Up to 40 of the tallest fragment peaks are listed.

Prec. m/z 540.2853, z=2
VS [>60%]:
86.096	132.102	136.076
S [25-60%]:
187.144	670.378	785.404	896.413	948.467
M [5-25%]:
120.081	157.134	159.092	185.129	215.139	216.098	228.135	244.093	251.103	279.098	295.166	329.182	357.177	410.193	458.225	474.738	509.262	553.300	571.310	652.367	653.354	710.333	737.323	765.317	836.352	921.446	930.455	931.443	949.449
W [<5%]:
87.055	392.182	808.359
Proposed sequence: ITNEIVDYI - 0.60 or TLNELVDYI - 0.30
More than one sequence is compatible with the scan.
Assignments, assuming the first:
132.10 y1
295.17 y2
410.19 y3
509.26 y4
215.14 b2
329.18 b3
458.23 b4
571.31 b5
670.38 b6
785.40 b7
948.47 b8
392.18 y3-H2O
949.45 y8-NH3
553.30 b5-H2O
652.37 b6-H2O
653.35 b6-NH3
930.46 b8-H2O
931.44 b8-NH3
187.14 a2
216.10 internal TN
244.09 internal NE
251.10 internal DY-CO
279.10 internal DY
357.18 internal NEI
86.10 immonium L/I
87.06 immonium N
136.08 immonium Y

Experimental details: The sample was prepared from Homo sapiens. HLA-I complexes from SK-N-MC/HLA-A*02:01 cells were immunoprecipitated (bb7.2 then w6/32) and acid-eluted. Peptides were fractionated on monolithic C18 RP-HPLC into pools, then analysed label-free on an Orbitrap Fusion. Measurement was carried out with no protease digestion. Acquisition details: instrument Orbitrap Fusion, fragmentation HCD.